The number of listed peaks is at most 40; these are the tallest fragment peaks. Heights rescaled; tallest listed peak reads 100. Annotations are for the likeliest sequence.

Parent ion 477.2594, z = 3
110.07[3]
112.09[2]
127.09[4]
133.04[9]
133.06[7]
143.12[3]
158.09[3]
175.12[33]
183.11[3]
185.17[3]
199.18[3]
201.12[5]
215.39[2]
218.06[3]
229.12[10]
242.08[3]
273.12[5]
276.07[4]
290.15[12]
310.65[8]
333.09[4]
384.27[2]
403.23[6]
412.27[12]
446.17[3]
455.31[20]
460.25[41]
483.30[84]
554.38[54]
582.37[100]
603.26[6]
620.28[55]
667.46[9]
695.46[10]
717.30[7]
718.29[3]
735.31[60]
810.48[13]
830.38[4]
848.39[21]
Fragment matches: 175.12 [y1 +R], 290.15 [y2 +D], 403.23 [y3 +I], 460.25 [y4 +G], 620.28 [y5 +C[Carbamidomethyl]], 310.65 [y5++], 735.31 [y6 +D], 848.39 [y7 +L], 412.27 [b4], 483.30 [b5 +A], 582.37 [b6 +V], 695.46 [b7 +L], 810.48 [b8 +D], 158.09 [y1-NH3], 273.12 [y2-NH3], 603.26 [y5-NH3], 717.30 [y6-H2O], 718.29 [y6-NH3], 830.38 [y7-H2O], 127.09 [b2-NH3++], 384.27 [a4], 455.31 [a5], 554.38 [a6], 667.46 [a7], 201.12 [int LD-CO], 218.06 [int C[Carbamidomethyl]G], 229.12 [int LD], 276.07 [int DC[Carbamidomethyl]], 333.09 [int DC[Carbamidomethyl]G], 446.17 [int LDC[Carbamidomethyl]G], 112.09 [imm(R-NH3)], 133.04 [imm(C(cam))]
Hits:
1. RIAAAVLDC[Carbamidomethyl]GIDR (prob. 0.99)
Molecular formula: C59H104N20O19S; Theoretical neutral mass: 1428.7507 Da; Mass error: +3.9 ppm; Explained intensity: 96%; Cleavages seen: 9 of 12; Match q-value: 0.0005; Protein: Large ribosomal subunit protein eL19 (rpl19e, A0A2L1CC59); Organism: Methanococcus maripaludis; Order not fixed by the main ion series: R1-A4

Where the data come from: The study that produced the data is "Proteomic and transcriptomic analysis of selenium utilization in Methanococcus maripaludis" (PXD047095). Organism(s): Methanococcus maripaludis. The sample: strain: JJ (DSM 2067); genome: CP026606; material: cells; medium: McSe medium. Protein digestion was performed with trypsin. Instrument: Q Exactive; fragmentation: HCD.